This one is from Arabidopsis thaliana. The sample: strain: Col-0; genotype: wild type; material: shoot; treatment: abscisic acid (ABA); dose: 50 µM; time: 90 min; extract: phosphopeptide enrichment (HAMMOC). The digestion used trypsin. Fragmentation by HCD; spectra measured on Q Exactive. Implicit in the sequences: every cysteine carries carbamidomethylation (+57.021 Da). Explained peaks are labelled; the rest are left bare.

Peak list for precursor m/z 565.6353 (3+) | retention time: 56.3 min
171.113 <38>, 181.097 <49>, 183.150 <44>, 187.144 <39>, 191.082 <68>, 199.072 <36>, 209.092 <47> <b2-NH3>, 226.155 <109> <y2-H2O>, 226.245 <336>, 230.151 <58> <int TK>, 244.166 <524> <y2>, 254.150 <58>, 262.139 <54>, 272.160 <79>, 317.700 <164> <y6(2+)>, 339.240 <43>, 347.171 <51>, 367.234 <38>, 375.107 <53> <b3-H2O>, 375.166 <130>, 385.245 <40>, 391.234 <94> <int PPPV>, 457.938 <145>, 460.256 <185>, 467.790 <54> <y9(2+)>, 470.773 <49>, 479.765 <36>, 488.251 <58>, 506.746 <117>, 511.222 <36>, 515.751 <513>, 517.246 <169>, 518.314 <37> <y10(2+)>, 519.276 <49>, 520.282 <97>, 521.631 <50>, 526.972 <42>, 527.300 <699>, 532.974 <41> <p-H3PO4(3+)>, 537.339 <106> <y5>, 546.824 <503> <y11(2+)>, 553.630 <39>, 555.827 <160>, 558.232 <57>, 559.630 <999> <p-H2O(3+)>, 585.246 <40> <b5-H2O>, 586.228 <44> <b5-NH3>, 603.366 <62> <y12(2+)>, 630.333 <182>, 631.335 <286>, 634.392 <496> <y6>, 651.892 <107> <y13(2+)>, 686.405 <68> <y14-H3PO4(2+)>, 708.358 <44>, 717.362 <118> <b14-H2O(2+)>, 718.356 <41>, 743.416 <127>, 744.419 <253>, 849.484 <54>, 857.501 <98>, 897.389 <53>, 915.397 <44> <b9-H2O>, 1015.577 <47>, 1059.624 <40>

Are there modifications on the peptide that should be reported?
Yes, the peptide carries phosphorylation on S3.

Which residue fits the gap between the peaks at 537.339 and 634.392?
Peak-to-peak difference 97.053; matches proline (P), residue mass 97.053.

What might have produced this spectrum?
QPS[+79.9663]PIGTATKPPPVPK (secure)
Apparently also in the isolation window: LGTLLINNNR, 2+, precursor 564.33. Ions: 171.11 (b2); 272.16 (b3); 385.25 (b4); 517.25 (y4); 630.33 (y5); 743.42 (y6)